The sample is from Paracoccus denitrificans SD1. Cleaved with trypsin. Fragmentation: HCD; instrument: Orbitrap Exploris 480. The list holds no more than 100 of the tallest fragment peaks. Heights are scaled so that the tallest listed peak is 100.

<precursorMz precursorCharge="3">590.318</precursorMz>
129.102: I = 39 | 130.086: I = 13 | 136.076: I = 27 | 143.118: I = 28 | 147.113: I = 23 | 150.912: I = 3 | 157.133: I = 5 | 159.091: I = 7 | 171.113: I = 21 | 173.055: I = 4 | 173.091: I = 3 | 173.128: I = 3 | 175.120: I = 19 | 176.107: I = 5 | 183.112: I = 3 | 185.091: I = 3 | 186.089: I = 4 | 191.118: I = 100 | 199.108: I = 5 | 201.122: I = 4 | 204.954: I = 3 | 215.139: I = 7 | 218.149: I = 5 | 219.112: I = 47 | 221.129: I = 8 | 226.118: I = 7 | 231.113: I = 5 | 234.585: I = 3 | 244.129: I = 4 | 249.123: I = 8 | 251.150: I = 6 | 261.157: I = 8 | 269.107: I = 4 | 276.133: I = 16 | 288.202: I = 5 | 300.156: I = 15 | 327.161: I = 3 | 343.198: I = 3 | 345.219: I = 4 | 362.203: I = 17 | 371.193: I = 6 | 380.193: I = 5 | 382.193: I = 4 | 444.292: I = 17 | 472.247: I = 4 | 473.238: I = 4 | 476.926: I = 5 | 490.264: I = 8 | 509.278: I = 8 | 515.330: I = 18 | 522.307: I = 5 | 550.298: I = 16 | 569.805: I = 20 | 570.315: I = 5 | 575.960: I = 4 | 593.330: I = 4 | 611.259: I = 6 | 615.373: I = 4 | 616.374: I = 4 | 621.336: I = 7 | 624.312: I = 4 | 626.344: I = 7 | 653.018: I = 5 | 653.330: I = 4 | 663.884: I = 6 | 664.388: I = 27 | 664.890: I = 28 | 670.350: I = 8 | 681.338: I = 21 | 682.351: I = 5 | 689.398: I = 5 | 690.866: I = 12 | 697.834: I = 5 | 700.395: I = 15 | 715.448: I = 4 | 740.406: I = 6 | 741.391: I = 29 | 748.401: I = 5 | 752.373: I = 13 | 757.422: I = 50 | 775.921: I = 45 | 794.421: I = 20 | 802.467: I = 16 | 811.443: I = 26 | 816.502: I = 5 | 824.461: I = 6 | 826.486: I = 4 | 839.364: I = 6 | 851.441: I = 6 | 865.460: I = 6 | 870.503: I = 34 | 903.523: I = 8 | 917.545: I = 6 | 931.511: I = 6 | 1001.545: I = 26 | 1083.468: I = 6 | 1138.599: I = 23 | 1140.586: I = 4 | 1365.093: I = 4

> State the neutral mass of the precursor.
Mass (neutral) 1767.932 Da, computed as (m/z − 1.00728) × 3.

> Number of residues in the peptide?
Residues: 16.

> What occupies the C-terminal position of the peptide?
Lysine [K].

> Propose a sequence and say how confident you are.
  FAGIELHMIGPLQTNK (0.99)

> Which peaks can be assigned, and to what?
- y1, 147.113
- y2, 261.157
- y3, 362.203
- y4, 490.264
- y6, 700.395
- y7, 757.422
- y8, 870.503
- y9, 1001.545
- y10, 1138.599
- y10^2, 569.805
- y11^2, 626.344
- y12^2, 690.866
- y14^2, 775.921
- y15^2, 811.443
- b2, 219.112
- b3, 276.133
- y1-H2O, 129.102
- y1-NH3, 130.086
- y2-NH3, 244.129
- y3-NH3^2, 173.091
- y4-H2O, 472.247
- y4-NH3, 473.238
- y7-NH3, 740.406
- y12-NH3^2, 682.351
- a2, 191.118
- internal-GI-CO, 143.118
- internal-GI, 171.113
- internal-LH, 251.150
- internal-HM, 269.107
- internal-GIE, 300.156
- internal-LQT, 343.198
- internal-AGIE, 371.193
- internal-ELH, 380.193
- internal-LHM, 382.193
Looks chimeric with: IRDVDAAITTTVAGIVR [z=3] - y1 175.120, y4 444.292, y5 515.330, b6 670.350, y7 715.448, b7 741.391, y9 917.545